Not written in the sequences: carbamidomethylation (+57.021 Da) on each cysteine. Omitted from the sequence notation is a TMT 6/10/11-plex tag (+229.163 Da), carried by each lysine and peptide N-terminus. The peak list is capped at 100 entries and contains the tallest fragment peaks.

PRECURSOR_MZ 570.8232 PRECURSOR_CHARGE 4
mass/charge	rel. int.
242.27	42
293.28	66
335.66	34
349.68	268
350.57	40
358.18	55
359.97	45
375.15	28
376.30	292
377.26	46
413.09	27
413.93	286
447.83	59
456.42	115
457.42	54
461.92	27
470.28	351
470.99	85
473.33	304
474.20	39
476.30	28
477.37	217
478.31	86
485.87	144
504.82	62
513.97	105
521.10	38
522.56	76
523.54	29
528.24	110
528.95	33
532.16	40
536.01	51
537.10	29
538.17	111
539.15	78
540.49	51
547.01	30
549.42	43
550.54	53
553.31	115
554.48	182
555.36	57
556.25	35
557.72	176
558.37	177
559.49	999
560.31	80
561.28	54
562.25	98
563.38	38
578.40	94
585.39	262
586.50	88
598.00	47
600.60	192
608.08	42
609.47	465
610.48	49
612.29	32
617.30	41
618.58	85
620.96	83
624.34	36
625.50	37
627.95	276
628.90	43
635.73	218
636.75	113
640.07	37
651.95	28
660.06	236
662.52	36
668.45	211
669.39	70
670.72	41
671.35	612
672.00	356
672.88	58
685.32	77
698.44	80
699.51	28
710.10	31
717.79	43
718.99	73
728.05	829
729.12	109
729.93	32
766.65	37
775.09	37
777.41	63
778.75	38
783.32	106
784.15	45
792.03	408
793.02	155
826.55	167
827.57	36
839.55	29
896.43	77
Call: VQQLQISVDQHGDNLK
Reliability: 0.99
Molecular formula: C93[13C]8H168N26[15N]2O31 | Calculated mass: 2279.2639 Da | Explained intensity: 33% | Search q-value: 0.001 | Protein match: Keratin, type II cytoskeletal 4 (KRT4, P19013) | Measured neutral mass: 2279.264 Da | Order taken from the database: V1-Q3, Q10-L15
Annotated peaks: 376.30 -> y1, 377.26 -> y1 13C, 470.28 -> b6(2+), 485.87 -> y11(3+), 554.48 -> b8-H2O(2+), 578.40 -> y8(2+), 585.39 -> b3, 586.50 -> b3 13C, 620.96 -> b9(2+), 627.95 -> y9(2+), 671.35 -> y10(2+), 698.44 -> b4, 699.51 -> b4 13C, 728.05 -> y11(2+), 792.03 -> y12(2+), 826.55 -> b5, 827.57 -> b5 13C

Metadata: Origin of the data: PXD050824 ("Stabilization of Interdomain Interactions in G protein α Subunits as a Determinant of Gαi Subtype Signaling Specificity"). The biological material was derived from Homo sapiens. Protease used: trypsin. These are CID spectra acquired on Orbitrap Fusion. Fragments were measured at unit resolution, so match them within 0.5 m/z.